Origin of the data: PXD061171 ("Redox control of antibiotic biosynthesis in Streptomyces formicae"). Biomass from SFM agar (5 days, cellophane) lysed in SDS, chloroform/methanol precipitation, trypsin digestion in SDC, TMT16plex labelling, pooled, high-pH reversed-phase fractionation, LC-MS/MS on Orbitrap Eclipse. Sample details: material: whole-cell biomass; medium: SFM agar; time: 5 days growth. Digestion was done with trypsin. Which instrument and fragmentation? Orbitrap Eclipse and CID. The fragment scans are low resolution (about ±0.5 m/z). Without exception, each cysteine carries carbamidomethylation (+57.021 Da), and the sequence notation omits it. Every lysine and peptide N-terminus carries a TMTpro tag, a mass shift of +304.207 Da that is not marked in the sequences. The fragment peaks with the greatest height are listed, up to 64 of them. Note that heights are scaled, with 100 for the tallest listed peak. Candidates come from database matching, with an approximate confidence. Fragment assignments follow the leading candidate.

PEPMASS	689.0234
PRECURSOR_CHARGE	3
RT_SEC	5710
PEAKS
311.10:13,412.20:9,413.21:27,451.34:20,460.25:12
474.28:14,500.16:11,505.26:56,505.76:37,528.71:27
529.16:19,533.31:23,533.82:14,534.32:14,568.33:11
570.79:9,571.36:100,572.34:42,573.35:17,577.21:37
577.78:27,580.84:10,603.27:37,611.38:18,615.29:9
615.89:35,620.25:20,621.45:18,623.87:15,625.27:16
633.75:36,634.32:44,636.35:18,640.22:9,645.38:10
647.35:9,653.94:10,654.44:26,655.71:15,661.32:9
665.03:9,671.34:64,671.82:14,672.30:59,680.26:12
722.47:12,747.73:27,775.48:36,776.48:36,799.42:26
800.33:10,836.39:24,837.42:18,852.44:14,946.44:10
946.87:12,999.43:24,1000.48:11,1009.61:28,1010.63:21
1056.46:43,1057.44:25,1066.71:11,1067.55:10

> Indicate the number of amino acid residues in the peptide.
15 residues long.

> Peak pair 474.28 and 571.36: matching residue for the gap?
That is a gap of 97.08, so it matches proline (P) (residue mass 97.05).

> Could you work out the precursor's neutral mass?
2064.048 Da = 3 × (m/z − 1.00728).

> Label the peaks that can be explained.
y(3) +LWR 474.28, y(4) +P 571.36, y(6) +LD 799.42, y(8) +PL 1009.61, y(8)++ 505.26, y(9) +G 1066.71, y(9)++ 533.82, y(10)++ +Y 615.29, b(3) +EDA 620.25, b(5) +SE 836.39, b(6) +Y 999.43, b(7) +G 1056.46, b(7)++ 528.71, b(8)++ +P 577.21, b(9)++ +L 633.75, b(14)++ 946.44, y(4) isotope 572.34, y(6) isotope 800.33, b(6) isotope 1000.48, y(8) isotope 1010.63, b(7) isotope 1057.44

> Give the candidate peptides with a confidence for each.
EDASEYGPLLDPLWR (almost certain)

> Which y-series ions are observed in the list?
y3, y4, y6, y8, y9 and y10.

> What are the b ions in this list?
b3, b5, b6, b7, b8, b9 and b14.

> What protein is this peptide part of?
Putative export associated protein (KY5_1895c, A0A291Q601), residues 670 to 684.

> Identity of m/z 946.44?
Identity of m/z 946.44: b(14)++ - the first 14 residues (EDASEYGPLLDPLW), charge 2+.